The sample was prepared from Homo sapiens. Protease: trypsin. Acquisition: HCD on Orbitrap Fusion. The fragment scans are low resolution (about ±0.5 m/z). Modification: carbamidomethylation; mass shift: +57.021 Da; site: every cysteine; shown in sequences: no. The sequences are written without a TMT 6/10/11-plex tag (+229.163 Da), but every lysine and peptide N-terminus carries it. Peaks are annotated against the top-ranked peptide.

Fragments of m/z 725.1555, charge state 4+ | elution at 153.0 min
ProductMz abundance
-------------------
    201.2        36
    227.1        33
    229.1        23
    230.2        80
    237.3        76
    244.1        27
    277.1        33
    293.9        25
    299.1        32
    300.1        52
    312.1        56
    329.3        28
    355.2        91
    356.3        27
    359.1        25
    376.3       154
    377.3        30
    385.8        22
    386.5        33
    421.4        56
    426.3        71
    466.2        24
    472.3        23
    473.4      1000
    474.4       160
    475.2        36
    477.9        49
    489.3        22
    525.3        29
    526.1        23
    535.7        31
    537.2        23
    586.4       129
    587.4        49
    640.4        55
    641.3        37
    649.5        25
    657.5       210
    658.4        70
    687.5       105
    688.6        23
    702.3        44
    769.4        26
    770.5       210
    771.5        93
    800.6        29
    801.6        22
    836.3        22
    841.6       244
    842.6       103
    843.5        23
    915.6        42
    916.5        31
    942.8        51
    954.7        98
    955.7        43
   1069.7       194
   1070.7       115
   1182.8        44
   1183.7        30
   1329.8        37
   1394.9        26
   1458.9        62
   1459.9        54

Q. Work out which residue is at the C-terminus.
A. K = lysine.

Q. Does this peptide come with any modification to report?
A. Yes, modified as follows: oxidation on M10.

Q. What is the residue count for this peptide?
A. Peptide length = 22 residues.

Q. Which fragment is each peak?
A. 376.3 y1 +K; 473.4 y2 +P; 237.3 y2++; 687.5 y4 +TL; 800.6 y5 +L; 915.6 y6 +D; 657.5 b4; 770.5 b5 +L; 841.6 b6 +A; 954.7 b7 +L; 1069.7 b8 +D; 1182.8 b9 +L; 1329.8 b10 +M[Oxidation]; 1458.9 b11 +E; 942.8 b15++; 640.4 b4-NH3; 769.4 b12-H2O++; 586.4 y3 or b3; 377.3 y1 M+1; 474.4 y2 M+1; 658.4 b4 M+1; 688.6 y4 M+1; 771.5 b5 M+1; 842.6 b6 M+1; 916.5 y6 M+1; 955.7 b7 M+1; 1070.7 b8 M+1; 1183.7 b9 M+1; 1459.9 b11 M+1

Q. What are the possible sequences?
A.
1. NLEALALDLM[Oxidation]EPEQAVDLTLPK	near certain, 99%

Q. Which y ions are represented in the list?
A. y1, y2, y4, y5 and y6.

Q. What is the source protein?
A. X-ray repair cross-complementing protein 6 (XRCC6, P12956), residues 489 to 510.

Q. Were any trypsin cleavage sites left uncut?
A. Missed cleavages: none.

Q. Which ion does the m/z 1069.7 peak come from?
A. Peak m/z 1069.7 -> b8: the first 8 residues (NLEALALD), charge 1+.